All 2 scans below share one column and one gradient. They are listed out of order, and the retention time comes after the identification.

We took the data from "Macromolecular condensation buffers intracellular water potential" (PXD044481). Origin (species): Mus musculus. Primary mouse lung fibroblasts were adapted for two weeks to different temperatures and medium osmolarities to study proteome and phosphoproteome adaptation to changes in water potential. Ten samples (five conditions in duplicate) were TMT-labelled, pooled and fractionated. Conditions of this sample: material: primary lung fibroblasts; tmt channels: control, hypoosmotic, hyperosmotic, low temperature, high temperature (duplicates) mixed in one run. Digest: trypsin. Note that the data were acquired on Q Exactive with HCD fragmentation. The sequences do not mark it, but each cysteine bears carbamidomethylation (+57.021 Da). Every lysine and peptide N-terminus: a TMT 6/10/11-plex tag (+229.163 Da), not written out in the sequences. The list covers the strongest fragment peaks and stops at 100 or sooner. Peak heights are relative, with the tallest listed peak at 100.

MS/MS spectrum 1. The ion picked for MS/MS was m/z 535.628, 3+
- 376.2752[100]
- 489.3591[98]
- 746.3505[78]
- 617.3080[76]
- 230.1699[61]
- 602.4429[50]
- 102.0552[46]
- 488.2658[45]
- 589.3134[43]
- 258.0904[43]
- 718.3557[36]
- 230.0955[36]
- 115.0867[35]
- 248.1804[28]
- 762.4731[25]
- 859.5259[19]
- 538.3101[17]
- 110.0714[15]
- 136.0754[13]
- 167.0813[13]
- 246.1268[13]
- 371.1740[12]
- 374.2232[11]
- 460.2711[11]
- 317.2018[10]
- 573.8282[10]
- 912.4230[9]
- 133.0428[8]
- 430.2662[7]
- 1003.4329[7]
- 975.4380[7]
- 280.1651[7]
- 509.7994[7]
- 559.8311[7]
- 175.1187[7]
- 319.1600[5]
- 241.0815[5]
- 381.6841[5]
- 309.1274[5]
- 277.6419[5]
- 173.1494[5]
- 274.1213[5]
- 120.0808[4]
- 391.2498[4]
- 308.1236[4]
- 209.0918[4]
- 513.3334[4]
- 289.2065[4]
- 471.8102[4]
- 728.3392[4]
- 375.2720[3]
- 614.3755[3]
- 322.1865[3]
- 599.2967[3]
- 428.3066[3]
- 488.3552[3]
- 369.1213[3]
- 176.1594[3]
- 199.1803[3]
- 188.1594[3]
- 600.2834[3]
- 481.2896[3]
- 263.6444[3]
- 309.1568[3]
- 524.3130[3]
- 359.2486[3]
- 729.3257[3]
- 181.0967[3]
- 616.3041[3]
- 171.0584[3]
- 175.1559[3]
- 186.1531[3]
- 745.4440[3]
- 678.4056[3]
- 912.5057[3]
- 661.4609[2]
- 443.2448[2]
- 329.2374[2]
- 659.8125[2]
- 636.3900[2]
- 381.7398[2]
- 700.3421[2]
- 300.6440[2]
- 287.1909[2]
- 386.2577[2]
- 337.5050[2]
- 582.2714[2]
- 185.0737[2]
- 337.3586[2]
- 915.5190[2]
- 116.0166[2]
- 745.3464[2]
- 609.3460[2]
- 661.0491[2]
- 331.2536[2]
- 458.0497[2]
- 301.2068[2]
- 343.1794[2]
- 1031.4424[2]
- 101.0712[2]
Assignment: SGNEEPCLLK
ID confidence: 99%
What each peak is:
y1 376.2752
y2 489.3591
y3 602.4429
y4 762.4731
y4 2+ 381.7398
y5 859.5259
y5 2+ 430.2662
b1 317.2018
b2 374.2232
b3 488.2658
b4 617.3080
b5 746.3505
b7 1003.4329
y1-NH3 359.2486
y4-NH3 745.4440
b4-H2O 599.2967
b4-NH3 600.2834
b5-H2O 728.3392
b5-NH3 729.3257
a1 289.2065
a3 460.2711
a4 589.3134
a5 718.3557
a7 975.4380
PC-CO internal 230.0955
CL-CO internal 246.1268
PC internal 258.0904
CL internal 274.1213
PCL internal 371.1740
E immonium 102.0552
C(cam) immonium 133.0428
intact tag 230.1699
RT (min): 82.9

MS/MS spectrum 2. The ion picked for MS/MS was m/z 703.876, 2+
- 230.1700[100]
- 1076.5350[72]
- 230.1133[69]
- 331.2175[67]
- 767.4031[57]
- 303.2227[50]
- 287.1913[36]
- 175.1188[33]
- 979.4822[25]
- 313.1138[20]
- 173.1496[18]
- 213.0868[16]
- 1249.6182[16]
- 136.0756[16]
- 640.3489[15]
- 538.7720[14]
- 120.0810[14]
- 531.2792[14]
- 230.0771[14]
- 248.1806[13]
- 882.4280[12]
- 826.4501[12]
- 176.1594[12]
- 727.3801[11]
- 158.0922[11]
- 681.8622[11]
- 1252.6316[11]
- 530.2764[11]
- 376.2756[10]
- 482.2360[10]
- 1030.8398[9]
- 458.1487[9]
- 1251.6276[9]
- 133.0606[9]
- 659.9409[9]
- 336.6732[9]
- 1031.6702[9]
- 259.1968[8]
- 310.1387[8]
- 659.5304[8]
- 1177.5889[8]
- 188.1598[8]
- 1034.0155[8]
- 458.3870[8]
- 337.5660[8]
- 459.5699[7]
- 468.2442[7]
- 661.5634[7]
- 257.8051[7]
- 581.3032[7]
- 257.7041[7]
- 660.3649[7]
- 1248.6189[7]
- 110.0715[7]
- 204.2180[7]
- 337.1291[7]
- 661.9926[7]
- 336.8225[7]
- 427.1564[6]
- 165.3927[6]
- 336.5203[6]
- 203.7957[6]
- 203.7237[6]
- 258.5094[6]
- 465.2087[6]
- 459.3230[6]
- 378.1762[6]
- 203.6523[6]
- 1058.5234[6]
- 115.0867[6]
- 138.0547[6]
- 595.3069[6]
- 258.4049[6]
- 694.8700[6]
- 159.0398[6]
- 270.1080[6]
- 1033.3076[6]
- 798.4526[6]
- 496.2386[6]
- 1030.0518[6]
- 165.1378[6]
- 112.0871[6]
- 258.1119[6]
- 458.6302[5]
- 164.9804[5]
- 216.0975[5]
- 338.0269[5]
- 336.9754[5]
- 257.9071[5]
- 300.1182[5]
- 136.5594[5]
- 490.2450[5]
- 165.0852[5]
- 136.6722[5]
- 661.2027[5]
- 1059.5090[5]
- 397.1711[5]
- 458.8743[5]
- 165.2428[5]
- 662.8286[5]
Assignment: TPPDSVVSGYR
ID confidence: 99%
What each peak is:
y1 175.1188
y4 482.2360
y5 581.3032
y7 767.4031
y8 882.4280
y9 979.4822
y9 2+ 490.2450
y10 1076.5350
y10 2+ 538.7720
b1 331.2175
b4 640.3489
b5 727.3801
b6 826.4501
y1-NH3 158.0922
y3-NH3 378.1762
y4-NH3 465.2087
y10-H2O 1058.5234
y10-NH3 1059.5090
a1 303.2227
a6 798.4526
precursor-H2O 2+ 694.8700
PDS internal 300.1182
PPD internal 310.1387
PPDS internal 397.1711
PPDSV internal 496.2386
PPDSVV internal 595.3069
R-NH3 immonium 112.0871
Y immonium 136.0756
intact tag 230.1700
RT (min): 68.5